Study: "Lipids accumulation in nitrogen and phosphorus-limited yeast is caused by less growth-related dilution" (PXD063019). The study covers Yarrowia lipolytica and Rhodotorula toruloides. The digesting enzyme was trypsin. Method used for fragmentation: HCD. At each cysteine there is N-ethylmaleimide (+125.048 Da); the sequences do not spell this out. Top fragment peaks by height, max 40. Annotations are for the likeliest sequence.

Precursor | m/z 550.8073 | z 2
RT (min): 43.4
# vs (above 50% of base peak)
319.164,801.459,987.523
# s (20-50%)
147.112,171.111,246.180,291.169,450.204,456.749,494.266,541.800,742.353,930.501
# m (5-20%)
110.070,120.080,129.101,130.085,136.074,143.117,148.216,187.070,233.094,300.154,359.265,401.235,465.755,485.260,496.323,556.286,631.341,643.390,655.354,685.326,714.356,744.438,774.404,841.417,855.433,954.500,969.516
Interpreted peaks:
* 147.112 = y1
* 246.180 = y2
* 359.265 = y3
* 496.323 = y4
* 643.390 = y5
* 744.438 = y6
* 801.459 = y7
* 401.235 = y7^2
* 930.501 = y8
* 465.755 = y8^2
* 987.523 = y9
* 494.266 = y9^2
* 171.111 = b2
* 300.154 = b3
* 742.353 = b7
* 855.433 = b8
* 954.500 = b9
* 129.101 = y1-H2O
* 130.085 = y1-NH3
* 456.749 = y8-H2O^2
* 969.516 = y9-H2O
* 485.260 = y9-H2O^2
* 143.117 = a2
* 714.356 = a7
* 541.800 = precursor-H2O^2
* 187.070 = int(GE)
* 110.070 = H immonium
* 120.080 = F immonium
Interpretation: LGEGTFHIVK
Probability correct: 0.99
Modified residues: none
Calculated mass: 1099.6026 Da
Mass error: -2.3 ppm
Matched intensity: 74%
Cleavages seen: 9 of 9
From protein: BY PROTMAP: gi|472584345|gb|EMS21939.1| prenylcysteine oxidase [Rhodosporidium toruloides NP11] gi|647395322|emb|CDR36643.1| RHTO0S02e04918g1_1 [Rhodosporidium toruloides] (FGENESH: predicted gene_8.341, A0A0K3CJD9)
Precursor neutral mass: 1099.600 Da
Order not fixed by the main ion series: none